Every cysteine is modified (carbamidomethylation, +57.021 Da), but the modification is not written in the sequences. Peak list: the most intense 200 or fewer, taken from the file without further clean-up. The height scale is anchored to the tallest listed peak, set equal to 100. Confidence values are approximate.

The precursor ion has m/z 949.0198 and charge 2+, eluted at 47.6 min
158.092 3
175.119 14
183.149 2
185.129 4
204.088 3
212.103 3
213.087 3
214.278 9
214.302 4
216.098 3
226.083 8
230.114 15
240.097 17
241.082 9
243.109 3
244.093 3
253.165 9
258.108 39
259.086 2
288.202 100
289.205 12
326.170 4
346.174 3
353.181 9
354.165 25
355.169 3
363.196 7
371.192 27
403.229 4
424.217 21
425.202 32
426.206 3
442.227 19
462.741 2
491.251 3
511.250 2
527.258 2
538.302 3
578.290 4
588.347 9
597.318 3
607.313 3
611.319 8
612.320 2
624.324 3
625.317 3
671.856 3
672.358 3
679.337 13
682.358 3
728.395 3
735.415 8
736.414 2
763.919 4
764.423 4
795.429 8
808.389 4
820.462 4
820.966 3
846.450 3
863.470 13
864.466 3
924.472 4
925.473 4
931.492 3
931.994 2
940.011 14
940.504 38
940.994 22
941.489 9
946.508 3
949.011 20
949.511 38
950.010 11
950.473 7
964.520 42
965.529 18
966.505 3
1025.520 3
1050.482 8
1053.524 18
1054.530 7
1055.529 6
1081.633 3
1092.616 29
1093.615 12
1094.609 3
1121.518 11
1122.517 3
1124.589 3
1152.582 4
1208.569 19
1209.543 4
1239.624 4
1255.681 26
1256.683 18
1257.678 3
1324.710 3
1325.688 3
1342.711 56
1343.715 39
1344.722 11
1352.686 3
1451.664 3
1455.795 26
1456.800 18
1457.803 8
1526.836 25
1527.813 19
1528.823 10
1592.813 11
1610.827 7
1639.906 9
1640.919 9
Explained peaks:
  175.119 y1+
  288.202 y2+
  403.229 y3+
  588.347 y5+
  735.415 y6+
  863.470 y7+
  964.520 y8+
  1092.616 y9+
  1255.681 y10+
  1342.711 y11+
  671.856 y11++
  1455.795 y12+
  728.395 y12++
  1526.836 y13+
  763.919 y13++
  1639.906 y14+
  820.462 y14++
  258.108 b2+
  371.192 b3+
  442.227 b4+
  158.092 y1-NH3+
  846.450 y7-NH3+
  946.508 y8-H2O+
  538.302 y9-NH3++
  1324.710 y11-H2O+
  1325.688 y11-NH3+
  240.097 b2-H2O+
  241.082 b2-NH3+
  353.181 b3-H2O+
  354.165 b3-NH3+
  424.217 b4-H2O+
  425.202 b4-NH3+
  625.317 b6-NH3+
  230.114 a2+
  940.011 parent-H2O++
  940.504 parent-NH3++
  949.011 parent++
  185.129 internal-IA
  289.205 y2+ M+1
  355.169 b3-NH3+ M+1
  426.206 b4-NH3+ M+1
  672.358 y11++ M+1
  736.414 y6+ M+1
  764.423 y13++ M+1
  820.966 y14++ M+1
  864.466 y7+ M+1
  949.511 parent++ M+1
  950.010 parent++ M+2
  965.529 y8+ M+1
  1093.615 y9+ M+1
  1094.609 y9+ M+2
  1256.683 y10+ M+1
  1257.678 y10+ M+2
  1343.715 y11+ M+1
  1344.722 y11+ M+2
  1456.800 y12+ M+1
  1457.803 y12+ M+2
  1640.919 y14+ M+1
Peptide call: QEIALSYKTQFGKDLR (90%)
Calculated monoisotopic mass: 1896.0105 Da
Explained intensity: 73%
Backbone bonds with an ion: 13 of 15
Precursor neutral mass: 1896.025 Da

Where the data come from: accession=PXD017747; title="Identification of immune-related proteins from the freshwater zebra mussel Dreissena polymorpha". This one is from Dreissena polymorpha. The protease here was trypsin. MS instrument: Q Exactive HF.